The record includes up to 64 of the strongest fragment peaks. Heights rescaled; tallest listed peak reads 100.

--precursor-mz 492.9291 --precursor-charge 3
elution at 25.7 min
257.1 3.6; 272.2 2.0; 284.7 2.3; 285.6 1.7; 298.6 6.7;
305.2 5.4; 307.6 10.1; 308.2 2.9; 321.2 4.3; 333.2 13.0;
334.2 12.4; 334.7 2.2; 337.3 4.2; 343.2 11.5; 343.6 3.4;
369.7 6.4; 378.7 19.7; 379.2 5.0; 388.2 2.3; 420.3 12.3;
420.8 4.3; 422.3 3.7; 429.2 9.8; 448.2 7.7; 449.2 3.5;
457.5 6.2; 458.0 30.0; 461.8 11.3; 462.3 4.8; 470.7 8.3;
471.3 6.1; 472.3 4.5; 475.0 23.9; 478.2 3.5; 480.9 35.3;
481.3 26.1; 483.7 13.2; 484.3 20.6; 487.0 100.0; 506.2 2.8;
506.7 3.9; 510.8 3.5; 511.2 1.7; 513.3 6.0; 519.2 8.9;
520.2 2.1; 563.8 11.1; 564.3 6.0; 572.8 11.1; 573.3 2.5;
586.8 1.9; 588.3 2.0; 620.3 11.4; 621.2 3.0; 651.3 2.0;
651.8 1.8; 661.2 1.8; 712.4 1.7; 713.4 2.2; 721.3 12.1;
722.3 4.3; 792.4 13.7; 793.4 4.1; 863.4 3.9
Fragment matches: 333.2 (y3 +TGR); 448.2 (y4 +D); 519.2 (y5 +A); 620.3 (y6 +T); 721.3 (y7 +T); 792.4 (y8 +A); 863.4 (y9 +A); 513.3 (b2 +(+304.21)-AH); 257.1 (b2²⁺); 307.6 (b3²⁺ +T); 343.2 (b4²⁺ +A); 378.7 (b5²⁺ +A); 429.2 (b6²⁺ +T); 572.8 (b9²⁺ +TAD); 420.3 (b6-H2O²⁺); 470.7 (b7-H2O²⁺); 563.8 (b9-H2O²⁺); 487.0 (precursor-H2O³⁺); 520.2 (y5 iso1); 621.2 (y6 iso1); 722.3 (y7 iso1); 793.4 (y8 iso1)
Best hit: (+304.21)-AHTAATTADTGR
Estimated probability: 0.99
Elemental formula: C54[13C]7H102N18[15N]2O22
Intensity explained: 50%
Measured neutral mass: 1475.765 Da
Order taken from the database: A1-H2, T10-R12

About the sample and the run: The sample material stems from Streptomyces formicae. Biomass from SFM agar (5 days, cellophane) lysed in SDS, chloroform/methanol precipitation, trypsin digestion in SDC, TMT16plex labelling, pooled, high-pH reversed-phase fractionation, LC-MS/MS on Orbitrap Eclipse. Experimental condition: material: whole-cell biomass; medium: SFM agar; time: 5 days growth. Peptides were generated by digestion with trypsin. Recorded with CID fragmentation (instrument: Orbitrap Eclipse). Fragment tolerance: 0.5 m/z.